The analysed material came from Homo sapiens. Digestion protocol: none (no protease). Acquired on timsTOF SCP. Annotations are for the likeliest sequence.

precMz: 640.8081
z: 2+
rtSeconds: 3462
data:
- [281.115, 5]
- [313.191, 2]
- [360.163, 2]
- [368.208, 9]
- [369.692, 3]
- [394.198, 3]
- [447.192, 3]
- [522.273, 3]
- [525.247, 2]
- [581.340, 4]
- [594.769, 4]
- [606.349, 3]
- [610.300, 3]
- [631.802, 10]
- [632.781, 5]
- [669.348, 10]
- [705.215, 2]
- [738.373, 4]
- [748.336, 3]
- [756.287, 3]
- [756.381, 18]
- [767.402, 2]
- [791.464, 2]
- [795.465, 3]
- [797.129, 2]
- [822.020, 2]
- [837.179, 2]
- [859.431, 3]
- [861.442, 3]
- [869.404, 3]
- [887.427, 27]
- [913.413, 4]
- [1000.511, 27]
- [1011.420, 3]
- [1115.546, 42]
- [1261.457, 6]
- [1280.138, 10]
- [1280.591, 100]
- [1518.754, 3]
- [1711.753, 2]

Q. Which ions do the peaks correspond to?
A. 281.115 [y2]; 394.198 [y3]; 525.247 [y4]; 913.413 [y8]; 368.208 [b3]; 522.273 [b5]; 669.348 [b6]; 756.381 [b7]; 887.427 [b8]; 1000.511 [b9]; 1115.546 [b10]; 738.373 [b7-18]; 369.692 [b7-18(2+)]; 869.404 [b8-18]; 859.431 [a8]; 631.802 [prec-18(2+)]; 360.163 [int(MLD)]; 447.192 [int(SMLD)]

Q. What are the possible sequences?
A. RPNPGFSMLDF 99%

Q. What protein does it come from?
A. Adipocyte plasma membrane-associated protein (APMAP, Q9HDC9), residues 324 to 334.

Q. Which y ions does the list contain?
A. y2, y3, y4 and y8.

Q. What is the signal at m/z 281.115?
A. At m/z 281.115 the ion is y2, which denotes the last 2 residues (DF), charge 1+.

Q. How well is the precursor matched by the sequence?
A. Since the calculated m/z is 640.8082, the error works out to -0.2 ppm.